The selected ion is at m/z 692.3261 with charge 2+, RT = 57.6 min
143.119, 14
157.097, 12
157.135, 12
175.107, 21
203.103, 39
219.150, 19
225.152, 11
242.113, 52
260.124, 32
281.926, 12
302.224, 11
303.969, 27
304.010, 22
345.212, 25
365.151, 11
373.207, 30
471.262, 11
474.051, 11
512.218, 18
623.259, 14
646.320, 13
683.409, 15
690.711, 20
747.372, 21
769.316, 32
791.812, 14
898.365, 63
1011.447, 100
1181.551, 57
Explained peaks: no assignments
Peptide: no peptide assigned

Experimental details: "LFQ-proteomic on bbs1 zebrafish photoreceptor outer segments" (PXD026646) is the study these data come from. The sample was obtained from Danio rerio. Experimental condition: material: photoreceptor outer segments (retina); genotype: bbs1 knockout; time: adult, 5 months; extract: sucrose gradient enriched outer segments. Protease: trypsin. Run on Q Exactive HF, fragmented with HCD.